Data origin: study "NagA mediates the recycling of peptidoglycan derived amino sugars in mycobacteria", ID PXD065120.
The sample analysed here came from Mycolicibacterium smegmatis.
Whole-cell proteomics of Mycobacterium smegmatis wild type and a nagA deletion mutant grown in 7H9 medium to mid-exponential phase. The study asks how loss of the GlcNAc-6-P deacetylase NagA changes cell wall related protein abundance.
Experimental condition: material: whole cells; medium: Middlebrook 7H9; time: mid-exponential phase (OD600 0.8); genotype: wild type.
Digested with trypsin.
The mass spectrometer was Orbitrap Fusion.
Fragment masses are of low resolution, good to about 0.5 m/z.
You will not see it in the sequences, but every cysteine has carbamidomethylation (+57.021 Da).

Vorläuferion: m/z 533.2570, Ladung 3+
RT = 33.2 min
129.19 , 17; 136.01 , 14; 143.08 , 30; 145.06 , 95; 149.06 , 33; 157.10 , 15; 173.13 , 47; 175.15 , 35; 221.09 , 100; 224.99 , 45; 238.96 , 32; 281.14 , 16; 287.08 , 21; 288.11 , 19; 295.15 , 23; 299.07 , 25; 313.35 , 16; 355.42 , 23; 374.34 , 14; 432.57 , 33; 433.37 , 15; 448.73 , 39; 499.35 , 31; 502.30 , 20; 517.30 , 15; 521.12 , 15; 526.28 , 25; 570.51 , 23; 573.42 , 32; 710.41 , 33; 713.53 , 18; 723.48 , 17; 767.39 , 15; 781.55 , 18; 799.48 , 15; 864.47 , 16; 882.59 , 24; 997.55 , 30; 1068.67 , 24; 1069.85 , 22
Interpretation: TADGNAADTAHALVDR (confidence 0.99)
Modifications: none
Calculated mass: 1596.7492 Da
Intensity explained: 44%
Organism: Mycolicibacterium smegmatis
Measured neutral mass: 1596.749 Da
Residues whose order the peaks leave open: T1-A2, D3-N5, L13-D15
Assigned peaks:
145.06	a2+
157.10	y1-H2O+
173.13	b2+
175.15	y1+
295.15	y8+++
499.35	y9++
502.30	y4+
570.51	y11++
573.42	y5+
710.41	y6+
713.53	y14++
781.55	y7+
864.47	y8-H2O+
882.59	y8+
997.55	y9+
1068.67	y10+